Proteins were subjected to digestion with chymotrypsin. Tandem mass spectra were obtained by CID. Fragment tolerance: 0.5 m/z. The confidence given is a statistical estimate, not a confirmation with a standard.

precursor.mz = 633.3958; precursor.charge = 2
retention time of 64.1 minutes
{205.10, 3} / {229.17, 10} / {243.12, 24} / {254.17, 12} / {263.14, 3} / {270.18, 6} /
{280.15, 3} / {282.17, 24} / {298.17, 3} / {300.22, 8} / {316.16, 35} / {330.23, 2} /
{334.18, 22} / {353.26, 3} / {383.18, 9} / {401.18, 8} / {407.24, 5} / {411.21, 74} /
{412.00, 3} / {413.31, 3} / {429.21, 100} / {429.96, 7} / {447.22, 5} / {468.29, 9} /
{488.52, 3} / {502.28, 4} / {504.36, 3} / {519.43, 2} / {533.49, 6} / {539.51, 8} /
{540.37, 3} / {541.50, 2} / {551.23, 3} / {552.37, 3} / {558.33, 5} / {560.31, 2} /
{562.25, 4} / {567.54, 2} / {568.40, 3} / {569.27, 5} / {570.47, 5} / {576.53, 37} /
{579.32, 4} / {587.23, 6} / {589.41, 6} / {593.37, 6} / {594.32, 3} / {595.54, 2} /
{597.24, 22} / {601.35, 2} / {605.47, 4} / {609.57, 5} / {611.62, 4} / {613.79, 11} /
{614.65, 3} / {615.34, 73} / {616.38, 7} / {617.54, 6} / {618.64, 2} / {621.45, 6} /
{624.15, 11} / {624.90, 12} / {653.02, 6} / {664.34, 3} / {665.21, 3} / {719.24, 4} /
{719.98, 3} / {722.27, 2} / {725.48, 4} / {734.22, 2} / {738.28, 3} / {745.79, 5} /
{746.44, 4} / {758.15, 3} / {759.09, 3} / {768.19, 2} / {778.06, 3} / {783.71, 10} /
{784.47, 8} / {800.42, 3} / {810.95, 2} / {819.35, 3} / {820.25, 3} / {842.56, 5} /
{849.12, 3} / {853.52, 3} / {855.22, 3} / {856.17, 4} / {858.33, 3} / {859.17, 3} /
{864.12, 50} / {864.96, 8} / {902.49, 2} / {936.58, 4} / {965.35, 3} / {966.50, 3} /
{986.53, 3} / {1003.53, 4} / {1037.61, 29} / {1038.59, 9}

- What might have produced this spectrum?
  TVVIKPAQVTPL
Match probability: 99%

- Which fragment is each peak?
  y(2)+ 229.17; b(3)-H2O+ 282.17; b(3)+ 300.22; y(3)+ 330.23; y(4)-H2O+ 411.21; b(4)+ 413.31; y(4)+ 429.21; b(6)-NH3+ 621.45; precursor-H2O++ 624.15; y(7)+ 725.48; y(8)+ 853.52; b(9)+ 936.58; y(9)+ 966.50; b(10)+ 1037.61; b(10)+ iso1 1038.59

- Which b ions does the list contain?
  b3, b4, b9 and b10.

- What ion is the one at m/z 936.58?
  The peak at m/z 936.58 comes from b(9)+, that is, the first 9 residues (TVVIKPAQV), charge 1+.

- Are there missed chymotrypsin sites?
  No, none.

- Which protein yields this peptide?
  Cytosolic 10-formyltetrahydrofolate dehydrogenase (ALDH1L1, O75891), residues 593 to 604.